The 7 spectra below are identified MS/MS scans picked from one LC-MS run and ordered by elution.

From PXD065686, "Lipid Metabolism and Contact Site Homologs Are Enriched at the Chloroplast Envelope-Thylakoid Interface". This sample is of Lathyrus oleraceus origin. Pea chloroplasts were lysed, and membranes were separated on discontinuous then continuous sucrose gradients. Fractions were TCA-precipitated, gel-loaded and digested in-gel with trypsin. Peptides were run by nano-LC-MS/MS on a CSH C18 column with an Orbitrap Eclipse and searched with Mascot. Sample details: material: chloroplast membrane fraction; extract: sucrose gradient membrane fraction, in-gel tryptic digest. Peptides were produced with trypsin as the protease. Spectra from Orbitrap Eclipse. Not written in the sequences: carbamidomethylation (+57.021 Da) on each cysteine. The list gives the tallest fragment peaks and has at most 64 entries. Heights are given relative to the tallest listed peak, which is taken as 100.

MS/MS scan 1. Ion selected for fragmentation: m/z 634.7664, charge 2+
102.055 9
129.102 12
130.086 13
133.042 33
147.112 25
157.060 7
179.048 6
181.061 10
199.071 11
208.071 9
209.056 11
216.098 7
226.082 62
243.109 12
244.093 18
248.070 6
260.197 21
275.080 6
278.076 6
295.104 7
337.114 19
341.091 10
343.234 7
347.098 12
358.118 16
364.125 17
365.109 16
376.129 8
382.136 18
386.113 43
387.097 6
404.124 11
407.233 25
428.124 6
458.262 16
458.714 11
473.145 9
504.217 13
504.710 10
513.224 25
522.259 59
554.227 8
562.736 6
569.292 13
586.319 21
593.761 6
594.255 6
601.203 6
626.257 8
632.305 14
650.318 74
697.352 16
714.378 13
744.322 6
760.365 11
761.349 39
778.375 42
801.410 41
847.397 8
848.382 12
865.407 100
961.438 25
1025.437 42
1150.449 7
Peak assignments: [(147.112, "y(1) +K"), (260.197, "y(2) +L"), (407.233, "y(3) +M(ox)"), (522.259, "y(4) +D"), (650.318, "y(5) +Q"), (778.375, "y(6) +Q"), (865.407, "y(7) +S"), (1025.437, "y(8) +C"), (513.224, "y(8) 2+"), (244.093, "b(2) +EN"), (404.124, "b(3) +C"), (129.102, "y(1)-H2O"), (130.086, "y(1)-NH3"), (343.234, "y(3)-CH4SO"), (458.262, "y(4)-CH4SO"), (586.319, "y(5)-CH4SO"), (632.305, "y(5)-H2O"), (714.378, "y(6)-CH4SO"), (760.365, "y(6)-H2O"), (761.349, "y(6)-NH3"), (801.410, "y(7)-CH4SO"), (847.397, "y(7)-H2O"), (848.382, "y(7)-NH3"), (961.438, "y(8)-CH4SO"), (504.217, "y(8)-H2O 2+"), (504.710, "y(8)-NH3 2+"), (226.082, "b(2)-H2O"), (386.113, "b(3)-H2O"), (387.097, "b(3)-NH3"), (473.145, "b(4)-H2O"), (601.203, "b(5)-H2O"), (102.055, "a(1)"), (216.098, "a(2)"), (376.129, "a(3)"), (626.257, "p-NH3 2+"), (248.070, "internal-CS"), (275.080, "internal-NC"), (133.042, "Imm-C(cam)")]
Top hit: ENCSQQDM(ox)LK - confident, 99%
Bonds covered: 8 of 9 | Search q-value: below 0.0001

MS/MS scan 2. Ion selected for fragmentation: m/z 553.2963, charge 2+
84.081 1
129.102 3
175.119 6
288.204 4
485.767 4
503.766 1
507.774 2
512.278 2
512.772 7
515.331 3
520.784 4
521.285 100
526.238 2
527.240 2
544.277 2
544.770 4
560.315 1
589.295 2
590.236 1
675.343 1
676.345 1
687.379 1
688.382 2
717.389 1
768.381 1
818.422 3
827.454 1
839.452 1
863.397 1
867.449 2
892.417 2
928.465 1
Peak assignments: [(175.119, "y(1) +R"), (288.204, "y(2) +I"), (589.295, "y(5) +GED"), (717.389, "y(6) +K"), (84.081, "Imm-K-NH3")]
Top hit: STVTKGEDIR - fairly confident, 90%
Bonds covered: 4 of 9 | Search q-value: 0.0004

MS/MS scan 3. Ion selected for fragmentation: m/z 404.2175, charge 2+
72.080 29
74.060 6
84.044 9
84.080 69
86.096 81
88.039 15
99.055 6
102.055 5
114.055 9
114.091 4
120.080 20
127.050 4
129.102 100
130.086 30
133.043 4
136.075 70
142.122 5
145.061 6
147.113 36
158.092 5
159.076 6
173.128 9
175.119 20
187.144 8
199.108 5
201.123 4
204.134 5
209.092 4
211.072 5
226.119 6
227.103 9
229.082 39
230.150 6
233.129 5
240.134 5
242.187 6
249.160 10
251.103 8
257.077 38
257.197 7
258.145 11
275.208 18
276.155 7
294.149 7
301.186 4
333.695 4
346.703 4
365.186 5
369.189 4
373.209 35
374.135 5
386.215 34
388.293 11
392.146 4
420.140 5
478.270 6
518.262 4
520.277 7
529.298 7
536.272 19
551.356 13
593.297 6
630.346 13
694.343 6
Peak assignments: [(147.113, "y(1) +K"), (294.149, "y(2) +M(ox)"), (365.186, "y(3) +A"), (478.270, "y(4) +L"), (593.297, "y(5) +D"), (694.343, "y(6) +T"), (129.102, "y(1)-H2O"), (130.086, "y(1)-NH3"), (230.150, "y(2)-CH4SO"), (301.186, "y(3)-CH4SO"), (529.298, "y(5)-CH4SO"), (630.346, "y(6)-CH4SO"), (187.144, "a(2)"), (74.060, "Imm-T"), (84.080, "Imm-K-NH3"), (86.096, "Imm-L/I"), (88.039, "Imm-D")]
Top hit: ITDLAM(ox)K - confident, 99%
Bonds covered: 6 of 6 | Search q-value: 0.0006

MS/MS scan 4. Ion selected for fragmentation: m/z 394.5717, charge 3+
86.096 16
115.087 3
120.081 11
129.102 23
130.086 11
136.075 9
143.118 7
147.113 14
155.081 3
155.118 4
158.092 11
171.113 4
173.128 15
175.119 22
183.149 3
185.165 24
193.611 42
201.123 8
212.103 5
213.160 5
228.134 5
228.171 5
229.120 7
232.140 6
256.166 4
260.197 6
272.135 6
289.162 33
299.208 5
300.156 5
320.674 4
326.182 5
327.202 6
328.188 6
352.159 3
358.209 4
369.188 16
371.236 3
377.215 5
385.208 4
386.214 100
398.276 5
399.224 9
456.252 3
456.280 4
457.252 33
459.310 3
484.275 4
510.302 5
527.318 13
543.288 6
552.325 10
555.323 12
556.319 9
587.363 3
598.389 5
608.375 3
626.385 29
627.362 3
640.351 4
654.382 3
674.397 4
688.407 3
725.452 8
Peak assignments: [(175.119, "y(1) +R"), (232.140, "y(2) +G"), (289.162, "y(3) +G"), (386.214, "y(4) +P"), (193.611, "y(4) 2+"), (457.252, "y(5) +A"), (556.319, "y(6) +V"), (627.362, "y(7) +A"), (228.171, "b(2) +VK"), (456.280, "b(4) +VE"), (626.385, "b(6) +VA"), (725.452, "b(7) +V"), (158.092, "y(1)-NH3"), (272.135, "y(3)-NH3"), (369.188, "y(4)-NH3"), (155.118, "b(3)-H2O 2+"), (608.375, "b(6)-H2O"), (598.389, "a(6)"), (143.118, "internal-VA-CO"), (155.081, "internal-PG"), (171.113, "internal-VA"), (201.123, "internal-VE-CO"), (212.103, "internal-PGG"), (229.120, "internal-VE"), (300.156, "internal-EVA"), (328.188, "internal-VEV"), (399.224, "internal-VEVA")]
Top hit: VKVEVAVAPGGR - confident, 98%
Bonds covered: 9 of 11 | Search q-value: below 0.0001

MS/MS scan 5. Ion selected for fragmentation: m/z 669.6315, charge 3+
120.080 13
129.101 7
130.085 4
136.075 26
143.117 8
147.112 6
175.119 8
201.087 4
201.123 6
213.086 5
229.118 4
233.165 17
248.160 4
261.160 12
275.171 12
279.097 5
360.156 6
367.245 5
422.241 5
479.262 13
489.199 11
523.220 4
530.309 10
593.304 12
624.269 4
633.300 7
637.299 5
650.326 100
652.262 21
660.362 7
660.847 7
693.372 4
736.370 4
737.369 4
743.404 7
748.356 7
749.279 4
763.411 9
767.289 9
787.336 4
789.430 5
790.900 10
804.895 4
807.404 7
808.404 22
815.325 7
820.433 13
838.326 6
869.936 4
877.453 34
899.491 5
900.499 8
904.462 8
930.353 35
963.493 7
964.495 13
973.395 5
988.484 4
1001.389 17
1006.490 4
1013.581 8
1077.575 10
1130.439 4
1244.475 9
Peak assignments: [(147.112, "y(1) +K"), (275.171, "y(3) +GA"), (422.241, "y(4) +F"), (479.262, "y(5) +G"), (593.304, "y(6) +N"), (650.326, "y(7) +G"), (763.411, "y(8) +I"), (820.433, "y(9) +G"), (877.453, "y(10) +G"), (1006.490, "y(11) +E"), (523.220, "b(4)"), (652.262, "b(5) +E"), (815.325, "b(6) +Y"), (930.353, "b(7) +D"), (1001.389, "b(8) +A"), (1130.439, "b(9) +E"), (1244.475, "b(11) +GG"), (129.101, "y(1)-H2O"), (130.085, "y(1)-NH3"), (201.123, "y(2)-NH3"), (633.300, "y(7)-NH3"), (988.484, "y(11)-H2O"), (624.269, "a(5)"), (787.336, "a(6)"), (973.395, "a(8)"), (201.087, "internal-AE"), (213.086, "internal-PD"), (279.097, "internal-YD"), (360.156, "internal-PDF"), (489.199, "internal-PDFE"), (767.289, "internal-PDFEYD"), (120.080, "Imm-F"), (136.075, "Imm-Y")]
Top hit: YPDFEYDAEGGIGNGFGAK - confident, 98%
Bonds covered: 14 of 18 | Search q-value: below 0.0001

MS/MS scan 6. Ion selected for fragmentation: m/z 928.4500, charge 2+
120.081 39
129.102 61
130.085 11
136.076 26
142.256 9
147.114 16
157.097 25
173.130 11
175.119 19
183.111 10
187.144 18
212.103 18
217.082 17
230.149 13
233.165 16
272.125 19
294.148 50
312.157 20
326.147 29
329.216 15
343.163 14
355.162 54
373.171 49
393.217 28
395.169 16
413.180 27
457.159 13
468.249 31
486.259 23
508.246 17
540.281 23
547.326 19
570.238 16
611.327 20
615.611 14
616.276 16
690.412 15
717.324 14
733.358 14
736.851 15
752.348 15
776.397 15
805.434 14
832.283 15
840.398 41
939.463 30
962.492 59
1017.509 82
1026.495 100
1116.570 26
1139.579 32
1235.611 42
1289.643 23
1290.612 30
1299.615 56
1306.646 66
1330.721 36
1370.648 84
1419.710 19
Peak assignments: [(147.114, "y(1) +K"), (294.148, "y(2) +M(ox)"), (393.217, "y(3) +V"), (540.281, "y(4) +F"), (611.327, "y(5) +A"), (840.398, "y(7) +ND"), (939.463, "y(8) +V"), (1026.495, "y(9) +S"), (1139.579, "y(10) +I"), (1299.615, "y(11) +C"), (1370.648, "y(12) +A"), (157.097, "b(2) +GV"), (272.125, "b(3) +D"), (373.171, "b(4) +T"), (486.259, "b(5) +I"), (717.324, "b(7) +AC"), (130.085, "y(1)-NH3"), (230.149, "y(2)-CH4SO"), (329.216, "y(3)-CH4SO"), (547.326, "y(5)-CH4SO"), (776.397, "y(7)-CH4SO"), (962.492, "y(9)-CH4SO"), (1235.611, "y(11)-CH4SO"), (1306.646, "y(12)-CH4SO"), (733.358, "y(13)-H2O 2+"), (355.162, "b(4)-H2O"), (468.249, "b(5)-H2O"), (129.102, "a(2)"), (217.082, "internal-DT"), (120.081, "Imm-F")]
Top hit: GVDTIACISVNDAFVM(ox)K - confident, 99%
Bonds covered: 14 of 16 | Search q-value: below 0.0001

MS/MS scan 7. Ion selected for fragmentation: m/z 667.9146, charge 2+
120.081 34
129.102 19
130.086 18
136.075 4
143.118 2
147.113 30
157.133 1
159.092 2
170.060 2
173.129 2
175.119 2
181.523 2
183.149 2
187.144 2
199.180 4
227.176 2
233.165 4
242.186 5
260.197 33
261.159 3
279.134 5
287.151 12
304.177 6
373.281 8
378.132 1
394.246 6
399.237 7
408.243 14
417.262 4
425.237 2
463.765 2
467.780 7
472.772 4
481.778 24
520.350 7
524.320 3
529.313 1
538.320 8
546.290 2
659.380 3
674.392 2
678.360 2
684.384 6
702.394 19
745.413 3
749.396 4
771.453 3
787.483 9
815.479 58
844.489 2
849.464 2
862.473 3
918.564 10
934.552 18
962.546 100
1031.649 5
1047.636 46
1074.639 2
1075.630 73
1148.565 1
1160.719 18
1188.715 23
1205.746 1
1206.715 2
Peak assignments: [(147.113, "y(1) +K"), (260.197, "y(2) +I"), (373.281, "y(3) +I"), (520.350, "y(4) +F"), (918.564, "y(8)"), (1031.649, "y(9) +I"), (304.177, "b(2) +FR"), (417.262, "b(3) +I"), (702.394, "b(6) +PST"), (815.479, "b(7) +I"), (408.243, "b(7) 2+"), (962.546, "b(8) +F"), (481.778, "b(8) 2+"), (1075.630, "b(9) +I"), (538.320, "b(9) 2+"), (1188.715, "b(10) +I"), (129.102, "y(1)-H2O"), (130.086, "y(1)-NH3"), (242.186, "y(2)-H2O"), (287.151, "b(2)-NH3"), (684.384, "b(6)-H2O"), (399.237, "b(7)-H2O 2+"), (472.772, "b(8)-H2O 2+"), (529.313, "b(9)-H2O 2+"), (787.483, "a(7)"), (934.552, "a(8)"), (1047.636, "a(9)"), (1160.719, "a(10)"), (199.180, "internal-II-CO"), (227.176, "internal-II"), (233.165, "internal-IF-CO"), (261.159, "internal-IF"), (546.290, "internal-PSTIF"), (659.380, "internal-PSTIFI"), (120.081, "Imm-F")]
Top hit: FRIPSTIFIIK - confident, 99%
Bonds covered: 7 of 10 | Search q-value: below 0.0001